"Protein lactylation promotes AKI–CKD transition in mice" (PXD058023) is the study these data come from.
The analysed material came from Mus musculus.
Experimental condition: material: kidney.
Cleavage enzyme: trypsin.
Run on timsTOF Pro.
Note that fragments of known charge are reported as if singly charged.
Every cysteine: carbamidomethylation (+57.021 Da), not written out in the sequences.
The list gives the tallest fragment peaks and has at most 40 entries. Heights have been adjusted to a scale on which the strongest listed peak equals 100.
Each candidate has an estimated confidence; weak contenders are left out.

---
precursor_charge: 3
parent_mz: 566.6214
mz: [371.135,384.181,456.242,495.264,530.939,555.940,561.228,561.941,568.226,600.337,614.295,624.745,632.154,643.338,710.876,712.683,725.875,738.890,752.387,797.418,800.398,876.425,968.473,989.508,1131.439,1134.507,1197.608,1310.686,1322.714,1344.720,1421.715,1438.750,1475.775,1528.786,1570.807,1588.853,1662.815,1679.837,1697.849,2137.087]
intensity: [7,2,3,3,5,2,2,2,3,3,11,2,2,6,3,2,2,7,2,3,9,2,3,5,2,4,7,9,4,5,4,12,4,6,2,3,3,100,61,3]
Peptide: QMQLFHLSVSSQHR - 0.90
Modified residues: none; Chemical formula: C73H116N24O21S; Cleavages seen: 5 of 13; Source protein: Probable N-acetyltransferase family 8 member 5 (Nat8f5, Q9QXS8); Position in protein: 135-148; Protein's organism: Mus musculus; Observed mass: 1696.842 Da
Peak annotations:
parent	1697.849
y12	1438.750
y5	614.295
y7	800.398
y11	1310.686
b3-NH3	371.135
y10	1197.608
y12-NH3	1421.715
y12-H2O^2	710.876
b6-H2O^2	384.181